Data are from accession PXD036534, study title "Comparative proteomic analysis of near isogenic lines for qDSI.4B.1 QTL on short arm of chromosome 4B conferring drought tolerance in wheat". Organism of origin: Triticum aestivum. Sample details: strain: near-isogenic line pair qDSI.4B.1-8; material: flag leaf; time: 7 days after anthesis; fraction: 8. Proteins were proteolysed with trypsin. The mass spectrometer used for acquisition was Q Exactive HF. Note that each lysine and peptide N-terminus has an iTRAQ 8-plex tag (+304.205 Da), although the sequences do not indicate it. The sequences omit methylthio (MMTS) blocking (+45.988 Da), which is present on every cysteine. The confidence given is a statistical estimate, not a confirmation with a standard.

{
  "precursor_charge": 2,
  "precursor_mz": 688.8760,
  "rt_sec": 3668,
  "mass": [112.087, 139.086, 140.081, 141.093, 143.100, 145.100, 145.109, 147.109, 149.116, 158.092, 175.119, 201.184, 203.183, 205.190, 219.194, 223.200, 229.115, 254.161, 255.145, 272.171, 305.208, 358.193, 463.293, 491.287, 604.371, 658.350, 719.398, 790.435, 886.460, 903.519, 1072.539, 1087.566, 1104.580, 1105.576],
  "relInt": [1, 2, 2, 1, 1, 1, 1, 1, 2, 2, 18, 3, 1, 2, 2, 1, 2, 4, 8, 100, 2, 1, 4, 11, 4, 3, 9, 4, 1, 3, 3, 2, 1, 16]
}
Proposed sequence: WIDALSDPR (prob. 99%)
Precursor mass error: -2.0 ppm; Cleavages seen: 7 of 8; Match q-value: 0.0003; Measured neutral mass: 1375.737 Da
Fragment annotation: 112.087 is imm R-NH3, 158.092 is y1-NH3+, 175.119 is y1+, 229.115 is int ID, 254.161 is y2-H2O+, 255.145 is y2-NH3+, 272.171 is y2+, 463.293 is a1+, 491.287 is b1+, 604.371 is b2+, 658.350 is y6+, 719.398 is b3+, 790.435 is b4+, 886.460 is y8+, 903.519 is b5+, 1087.566 is b7-H2O+, 1105.576 is b7+